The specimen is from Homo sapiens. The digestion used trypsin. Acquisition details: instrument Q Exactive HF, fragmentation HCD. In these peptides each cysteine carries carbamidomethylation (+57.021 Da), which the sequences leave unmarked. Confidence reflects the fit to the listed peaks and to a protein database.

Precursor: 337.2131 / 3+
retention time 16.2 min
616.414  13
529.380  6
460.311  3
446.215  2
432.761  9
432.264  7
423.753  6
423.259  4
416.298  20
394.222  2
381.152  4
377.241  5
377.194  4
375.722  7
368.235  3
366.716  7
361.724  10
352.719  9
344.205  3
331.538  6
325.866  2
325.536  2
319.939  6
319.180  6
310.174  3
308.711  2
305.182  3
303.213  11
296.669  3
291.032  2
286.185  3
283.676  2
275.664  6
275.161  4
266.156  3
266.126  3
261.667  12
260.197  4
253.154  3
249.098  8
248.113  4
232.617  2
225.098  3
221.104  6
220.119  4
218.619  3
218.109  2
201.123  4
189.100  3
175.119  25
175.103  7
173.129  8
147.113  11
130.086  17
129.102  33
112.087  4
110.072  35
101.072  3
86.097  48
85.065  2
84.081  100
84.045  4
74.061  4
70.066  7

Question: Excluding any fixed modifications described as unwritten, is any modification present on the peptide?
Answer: Negative.

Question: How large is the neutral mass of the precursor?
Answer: 1008.617 Da. Working: subtract the proton mass 1.00728 from the m/z, then multiply by 3.

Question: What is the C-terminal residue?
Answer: Residue: arginine (R).

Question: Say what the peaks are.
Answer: 175.12: y1 | 303.21: y2 | 416.30: y3 | 529.38: y4 | 616.41: y5 | 308.71: y5 2+ | 377.24: y6 2+ | 394.22: b3 | 286.19: y2-NH3 | 368.24: y6-H2O 2+ | 432.26: y7-H2O 2+ | 432.76: y7-NH3 2+ | 377.19: b3-NH3 | 189.10: b3-NH3 2+ | 232.62: b4-NH3 2+ | 331.54: precursor-NH3 3+ | 84.05: imm. Q-NH3 | 84.08: imm. K-NH3 | 86.10: imm. L/I | 101.07: imm. Q | 110.07: imm. H | 112.09: imm. R-NH3

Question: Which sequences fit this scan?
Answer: KQHSLLKR
Estimated confidence: secure

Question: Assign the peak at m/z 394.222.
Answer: The annotation at m/z 394.222 is b3, which stands for the first 3 residues (KQH), charge 1+.

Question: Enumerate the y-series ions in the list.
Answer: y1, y2, y3, y4, y5 and y6.

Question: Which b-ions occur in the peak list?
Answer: b3.